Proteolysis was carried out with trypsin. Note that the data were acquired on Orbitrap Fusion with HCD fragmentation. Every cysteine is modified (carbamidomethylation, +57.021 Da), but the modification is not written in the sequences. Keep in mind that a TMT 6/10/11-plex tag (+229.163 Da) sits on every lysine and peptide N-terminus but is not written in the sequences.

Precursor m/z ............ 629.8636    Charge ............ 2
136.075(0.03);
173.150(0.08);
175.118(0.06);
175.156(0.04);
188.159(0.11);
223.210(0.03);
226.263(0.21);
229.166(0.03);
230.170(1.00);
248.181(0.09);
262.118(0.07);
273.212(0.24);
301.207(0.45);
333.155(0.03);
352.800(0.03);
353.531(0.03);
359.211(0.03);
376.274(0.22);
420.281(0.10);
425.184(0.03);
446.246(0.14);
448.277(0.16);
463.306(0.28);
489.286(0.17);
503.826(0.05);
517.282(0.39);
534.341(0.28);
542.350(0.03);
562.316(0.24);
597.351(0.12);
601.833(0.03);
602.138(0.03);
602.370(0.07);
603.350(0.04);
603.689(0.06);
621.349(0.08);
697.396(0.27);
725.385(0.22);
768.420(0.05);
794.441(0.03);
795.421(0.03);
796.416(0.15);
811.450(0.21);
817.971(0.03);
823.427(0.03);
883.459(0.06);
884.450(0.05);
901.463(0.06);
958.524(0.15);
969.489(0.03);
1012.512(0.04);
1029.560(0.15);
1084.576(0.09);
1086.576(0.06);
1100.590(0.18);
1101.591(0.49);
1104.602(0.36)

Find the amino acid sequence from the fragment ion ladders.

A precursor at m/z 629.8636 with charge 2+ means a neutral mass of 1257.713 Da.

y ladder, starting at 19.018 for water plus a proton, read from the C-terminus:
y1 376.274: +357.256 = K(+229.16)
y2 463.306: +87.032 = S
y3 534.341: +71.035 = A
y4 697.396: +163.055 = Y
y5 811.450: +114.054 = N
y6 958.524: +147.074 = F
Subtracting the last y ion from MH+: 300.20 = A with the terminal +229.16

Take a proton (1.007) as the start and read the b series from the N-terminus:
b1 301.207: +300.200 = A with the terminal +229.16
b2 448.277: +147.070 = F
b3 562.316: +114.039 = N
b4 725.385: +163.069 = Y
b5 796.416: +71.031 = A
b6 883.459: +87.043 = S
Step from the last b ion to MH+ less water: 357.25 = K(+229.16)

Peptide match AFNYASK; calc. mass 1257.712 Da.

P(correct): 99%
Ions assigned: immonium Y 136.075 | cleaved tag 230.170 | FN internal 262.118 | a1 273.212 | b1 301.207 | y1 376.274 | a2 420.281 | FNY internal 425.184 | b2 448.277 | y2 463.306 | y3 534.341 | b3 562.316 | parent-NH3++ 621.349 | y4 697.396 | b4 725.385 | a5 768.420 | b5 796.416 | y5 811.450 | b6 883.459 | y6 958.524